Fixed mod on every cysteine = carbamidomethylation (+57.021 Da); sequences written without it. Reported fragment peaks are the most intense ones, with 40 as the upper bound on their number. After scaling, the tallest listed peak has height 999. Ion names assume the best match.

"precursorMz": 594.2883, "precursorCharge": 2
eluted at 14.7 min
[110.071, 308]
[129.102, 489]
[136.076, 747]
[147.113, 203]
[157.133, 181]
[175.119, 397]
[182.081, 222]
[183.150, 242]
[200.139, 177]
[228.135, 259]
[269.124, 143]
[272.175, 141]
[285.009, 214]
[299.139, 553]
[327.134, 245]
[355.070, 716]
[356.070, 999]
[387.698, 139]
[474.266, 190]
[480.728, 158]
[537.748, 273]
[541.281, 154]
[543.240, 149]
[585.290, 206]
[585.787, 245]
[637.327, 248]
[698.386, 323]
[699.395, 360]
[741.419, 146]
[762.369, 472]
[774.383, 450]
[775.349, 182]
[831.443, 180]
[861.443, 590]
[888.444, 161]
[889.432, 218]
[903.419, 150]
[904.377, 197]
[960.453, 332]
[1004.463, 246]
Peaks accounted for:
* 175.119 = y1
* 762.369 = y7
* 861.443 = y8
* 327.134 = b2
* 299.139 = a2
* 585.290 = precursor-H2O++
* 136.076 = immonium Y
* 585.787 = precursor-H2O++ 13C
Ranking:
1) YYVTESNGVR - very likely
Chemical formula: C52H78N14O18; Monoisotopic mass: 1186.5619 Da; Error: +0.2 ppm; Explained intensity: 29%; Bond coverage: 3 of 9; Source protein: Serine protease, putative (VC_A0803, Q9KLE3); Residues: 279-288; Precursor neutral mass: 1186.562 Da; Order not shown by the fragments: T4-V9

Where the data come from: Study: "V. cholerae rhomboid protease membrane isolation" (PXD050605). The sample was prepared from Vibrio cholerae O1 biovar El Tor str. N16961. The sample: strain: N16961; material: membrane fraction; fraction: gel band 10. Proteins were cut into peptides with trypsin. Acquisition instrument: Orbitrap Fusion Lumos.